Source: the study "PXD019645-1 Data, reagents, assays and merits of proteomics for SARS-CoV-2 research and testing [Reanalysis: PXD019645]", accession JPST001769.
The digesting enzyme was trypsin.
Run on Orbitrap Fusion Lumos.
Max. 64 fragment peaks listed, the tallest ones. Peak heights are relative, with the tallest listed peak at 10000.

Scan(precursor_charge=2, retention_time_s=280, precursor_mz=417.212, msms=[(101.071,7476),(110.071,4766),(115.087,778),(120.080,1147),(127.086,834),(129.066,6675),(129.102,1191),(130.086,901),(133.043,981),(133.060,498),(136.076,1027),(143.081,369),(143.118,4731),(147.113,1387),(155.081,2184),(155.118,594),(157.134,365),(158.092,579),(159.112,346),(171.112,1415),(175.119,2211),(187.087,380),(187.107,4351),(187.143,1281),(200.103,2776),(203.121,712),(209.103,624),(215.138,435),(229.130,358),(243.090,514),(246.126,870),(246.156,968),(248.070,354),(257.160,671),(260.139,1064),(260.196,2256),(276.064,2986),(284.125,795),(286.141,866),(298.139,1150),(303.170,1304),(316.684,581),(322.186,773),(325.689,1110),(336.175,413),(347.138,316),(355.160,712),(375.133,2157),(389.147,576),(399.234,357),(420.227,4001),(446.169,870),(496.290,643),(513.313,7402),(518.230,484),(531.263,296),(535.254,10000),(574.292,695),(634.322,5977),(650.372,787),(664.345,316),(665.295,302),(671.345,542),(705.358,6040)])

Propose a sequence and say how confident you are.
- GAAVDC[Carbamidomethyl]LK, 99%

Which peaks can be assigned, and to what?
y1 147.11
y2 260.20
y3 420.23
y4 535.25
y5 634.32
y6 705.36
b2 129.07
b3 200.10
y1-H2O 129.10
y1-NH3 130.09
y4-NH3 518.23
a2 101.07
internal AA-CO 115.09
internal AA 143.08
internal AV-CO 143.12
internal AV 171.11
internal DC[Carbamidomethyl]-CO 248.07
internal DC[Carbamidomethyl] 276.06
internal AVD 286.14
internal VDC[Carbamidomethyl] 375.13
internal DC[Carbamidomethyl]L 389.15
internal AVDC[Carbamidomethyl] 446.17
imm C(cam) 133.04

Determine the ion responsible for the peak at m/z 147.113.
The ion at m/z 147.113 is y1, corresponding to the last residue (K), charge 1+.